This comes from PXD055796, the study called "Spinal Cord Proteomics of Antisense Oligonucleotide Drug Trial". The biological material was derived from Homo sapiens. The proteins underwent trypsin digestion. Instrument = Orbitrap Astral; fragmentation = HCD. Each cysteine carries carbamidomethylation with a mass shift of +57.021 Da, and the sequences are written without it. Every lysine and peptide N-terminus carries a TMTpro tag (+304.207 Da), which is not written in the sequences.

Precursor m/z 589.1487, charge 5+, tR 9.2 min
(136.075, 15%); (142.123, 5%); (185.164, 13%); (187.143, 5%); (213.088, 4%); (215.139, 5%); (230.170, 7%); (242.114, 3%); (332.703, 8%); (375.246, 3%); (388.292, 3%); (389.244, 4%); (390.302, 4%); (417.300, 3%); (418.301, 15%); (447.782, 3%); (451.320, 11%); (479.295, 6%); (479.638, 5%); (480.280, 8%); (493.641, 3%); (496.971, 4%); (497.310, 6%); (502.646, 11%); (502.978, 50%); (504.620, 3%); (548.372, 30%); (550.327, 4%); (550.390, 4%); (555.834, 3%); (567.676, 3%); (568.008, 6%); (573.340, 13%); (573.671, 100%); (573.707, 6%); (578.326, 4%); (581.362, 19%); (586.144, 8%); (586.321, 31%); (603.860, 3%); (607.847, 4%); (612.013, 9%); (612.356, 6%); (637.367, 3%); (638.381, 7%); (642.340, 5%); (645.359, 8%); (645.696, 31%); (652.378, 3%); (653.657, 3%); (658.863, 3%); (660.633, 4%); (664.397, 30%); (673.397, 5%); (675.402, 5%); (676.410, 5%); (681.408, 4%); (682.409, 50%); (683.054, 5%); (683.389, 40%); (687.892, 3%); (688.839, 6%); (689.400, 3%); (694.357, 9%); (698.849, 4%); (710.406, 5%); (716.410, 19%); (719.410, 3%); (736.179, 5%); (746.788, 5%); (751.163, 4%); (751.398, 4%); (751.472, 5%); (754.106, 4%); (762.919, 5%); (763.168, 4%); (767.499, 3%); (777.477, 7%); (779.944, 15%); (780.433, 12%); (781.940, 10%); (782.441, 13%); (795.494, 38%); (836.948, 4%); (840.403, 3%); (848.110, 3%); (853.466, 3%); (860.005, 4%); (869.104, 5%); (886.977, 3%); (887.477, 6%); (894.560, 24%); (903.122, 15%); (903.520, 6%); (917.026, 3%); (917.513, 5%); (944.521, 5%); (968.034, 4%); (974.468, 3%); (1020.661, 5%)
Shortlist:
#1 LYTLVLTDPDAPSRKDPK (0.99)
Modifications: only the fixed ones | Elemental formula: C115[13C]21H224N26[15N]6O38 | Error: -1.2 ppm | Bonds covered: 12 of 17 | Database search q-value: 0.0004 | Order not fixed by the main ion series: P9-D10, P12-D16
What each peak is:
- y1, 451.320
- y2, 548.372
- y7+++, 479.295
- y8+++, 502.978
- y10++, 860.005
- y10+++, 573.671
- y11++, 917.513
- y11+++, 612.013
- y12++, 968.034
- y12+++, 645.696
- y13+++, 683.389
- y14+++, 716.410
- y15+++, 754.106
- b1, 418.301
- b2, 581.362
- b3, 682.409
- b4, 795.494
- b5, 894.560
- b3-H2O, 664.397
- b4-H2O, 777.477
- a1, 390.302
- a4, 767.499
- parent++++, 736.179
- int TL-CO, 187.143
- int DP, 213.088
- int TL, 215.139
- Imm-Y, 136.075